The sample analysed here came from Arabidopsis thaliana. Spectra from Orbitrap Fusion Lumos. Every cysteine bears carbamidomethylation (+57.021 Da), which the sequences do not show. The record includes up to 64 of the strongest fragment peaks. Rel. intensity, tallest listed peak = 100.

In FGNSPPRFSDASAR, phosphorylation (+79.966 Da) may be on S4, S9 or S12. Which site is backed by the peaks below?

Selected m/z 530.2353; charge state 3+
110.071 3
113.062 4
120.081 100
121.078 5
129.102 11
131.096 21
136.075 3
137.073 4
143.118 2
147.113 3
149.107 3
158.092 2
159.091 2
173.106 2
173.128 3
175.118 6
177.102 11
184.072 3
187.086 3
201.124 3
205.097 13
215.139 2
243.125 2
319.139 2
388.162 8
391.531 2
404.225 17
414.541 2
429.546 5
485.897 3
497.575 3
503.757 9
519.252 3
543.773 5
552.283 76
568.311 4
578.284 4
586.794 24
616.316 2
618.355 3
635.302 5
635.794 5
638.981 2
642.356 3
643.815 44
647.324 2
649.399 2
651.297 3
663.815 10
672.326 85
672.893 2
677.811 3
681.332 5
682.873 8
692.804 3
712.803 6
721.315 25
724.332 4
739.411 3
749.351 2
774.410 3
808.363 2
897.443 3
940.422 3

For y9^2 at 503.757 and y10^2 at 552.283, S4 gives a match and placement on S9 gives none. Localization to S4 is in line with y4 at 404.225, y9^2 at 503.757 and y10^2 at 552.283; localization to S12 is not. The modification is assigned to S4: FGNS(ph)PPRFSDASAR.

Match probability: 99%
Peak assignments: {"immonium F": 120.081, "y1-NH3": 158.092, "y1": 175.118, "a2": 177.102, "b2-H2O": 187.086, "b2": 205.097, "b3": 319.139, "b4-H3PO4": 388.162, "y4": 404.225, "precursor-H3PO4^3": 497.575, "y9^2": 503.757, "y5": 519.252, "y10-NH3^2": 543.773, "y10^2": 552.283, "y11-H3PO4^2": 586.794, "y12-H3PO4^2": 643.815, "y13-H3PO4^2": 672.326, "y12^2": 692.804, "y13-NH3^2": 712.803, "y13^2": 721.315}